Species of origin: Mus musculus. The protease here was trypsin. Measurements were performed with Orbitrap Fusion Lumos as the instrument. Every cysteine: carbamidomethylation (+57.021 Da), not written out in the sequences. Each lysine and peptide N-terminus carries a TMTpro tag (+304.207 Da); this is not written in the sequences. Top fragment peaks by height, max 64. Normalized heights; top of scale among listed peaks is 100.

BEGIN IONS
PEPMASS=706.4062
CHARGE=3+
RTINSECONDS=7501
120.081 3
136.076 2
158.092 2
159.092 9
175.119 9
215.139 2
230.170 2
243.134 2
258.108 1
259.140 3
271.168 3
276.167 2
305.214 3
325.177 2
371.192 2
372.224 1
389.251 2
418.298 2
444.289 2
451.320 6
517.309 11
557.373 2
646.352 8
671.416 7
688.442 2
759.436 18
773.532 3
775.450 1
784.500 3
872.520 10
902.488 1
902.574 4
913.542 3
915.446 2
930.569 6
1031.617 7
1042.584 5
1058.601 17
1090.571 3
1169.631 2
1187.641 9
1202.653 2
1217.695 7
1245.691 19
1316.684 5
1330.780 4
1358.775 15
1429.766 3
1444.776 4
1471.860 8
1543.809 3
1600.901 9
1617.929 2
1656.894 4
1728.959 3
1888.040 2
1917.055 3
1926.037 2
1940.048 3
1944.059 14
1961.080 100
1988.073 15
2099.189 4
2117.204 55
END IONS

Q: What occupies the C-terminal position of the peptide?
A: Arginine (R).

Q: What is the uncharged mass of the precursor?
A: Multiplying (m/z − 1.00728) by 3 gives a neutral mass of 2116.197 Da.

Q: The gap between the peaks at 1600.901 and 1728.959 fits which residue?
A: The gap comes to 128.058. The residue that fits is glutamine (Q), residue mass 128.059.

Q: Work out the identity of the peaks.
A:
| m/z | ion |
|---|---|
| 175.12 | y1 |
| 276.17 | y2 |
| 389.25 | y3 |
| 517.31 | y4 |
| 646.35 | y5 |
| 759.44 | y6 |
| 872.52 | y7 |
| 1058.60 | y8 |
| 1187.64 | y9 |
| 1316.68 | y10 |
| 1429.77 | y11 |
| 1543.81 | y12 |
| 1656.89 | y13 |
| 688.44 | b3 |
| 930.57 | b5 |
| 1245.69 | b7 |
| 1358.78 | b8 |
| 1471.86 | b9 |
| 1600.90 | b10 |
| 1728.96 | b11 |
| 158.09 | y1-NH3 |
| 259.14 | y2-NH3 |
| 372.22 | y3-NH3 |
| 1169.63 | y9-H2O |
| 557.37 | b2-NH3 |
| 671.42 | b3-NH3 |
| 784.50 | b4-NH3 |
| 913.54 | b5-NH3 |
| 1042.58 | b6-NH3 |
| 902.57 | a5 |
| 1217.70 | a7 |
| 1330.78 | a8 |
| 2117.20 | precursor |
| 215.14 | internal-LT |
| 243.13 | internal-LE |
| 258.11 | internal-EQ |
| 371.19 | internal-LEQ |
| 159.09 | immonium W |
| 305.21 | cleaved tag |

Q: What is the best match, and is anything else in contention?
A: RLNLEEWILEQLTR [very strong, 99%]

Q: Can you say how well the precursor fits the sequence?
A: Since the calculated m/z is 706.4061, the error works out to +0.1 ppm.

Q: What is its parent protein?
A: Protein phosphatase 1 regulatory subunit 14B (Ppp1r14b, Q62084), residues 68 to 81.

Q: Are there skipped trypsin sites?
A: No cut occurred after R1, so the count is 1.

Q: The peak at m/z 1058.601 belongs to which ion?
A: m/z 1058.601 is assigned as y8, that is, the last 8 residues (WILEQLTR), charge 1+.